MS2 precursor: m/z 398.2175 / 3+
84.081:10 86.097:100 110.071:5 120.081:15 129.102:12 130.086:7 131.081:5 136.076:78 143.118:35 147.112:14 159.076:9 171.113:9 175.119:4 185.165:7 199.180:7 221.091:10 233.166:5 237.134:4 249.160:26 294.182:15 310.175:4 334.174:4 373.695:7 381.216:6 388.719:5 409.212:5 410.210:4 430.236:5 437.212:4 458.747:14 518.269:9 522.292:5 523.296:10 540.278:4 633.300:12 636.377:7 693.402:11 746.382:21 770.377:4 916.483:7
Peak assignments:
y1 +K	147.112
y2 +Y	310.175
y3 +A	381.216
y4 +H	518.269
y5 +D	633.300
y6 +L	746.382
y6++	373.695
y7++ +L	430.236
y8 +G	916.483
y8++	458.747
y9++ +Y	540.278
b3 +LYG	334.174
y1-H2O	129.102
y1-NH3	130.086
a2	249.160
internal GL-CO	143.118
internal GL	171.113
internal YG	221.091
internal LDHA	437.212
imm. K-NH3	84.081
imm. L/I	86.097
imm. H	110.071
imm. Y	136.076
Hits:
1. LYGLLDHAYK [99%]
Modified residues: none
Explained intensity: 77%
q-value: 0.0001
Protein: Glucosidase II subunit alpha (PSYICH_LOCUS11686, A0A9P0D693)
Residues: 198-207
Observed mass: 1191.631 Da
Order not fixed by the main ion series: none

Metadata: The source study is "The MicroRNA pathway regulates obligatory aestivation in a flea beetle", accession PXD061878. Species: Psylliodes chrysocephalus. Sample conditions: material: whole body, adult females (pool of 4). The enzyme used for digestion was trypsin. Spectra were acquired by HCD fragmentation; the instrument was Q Exactive.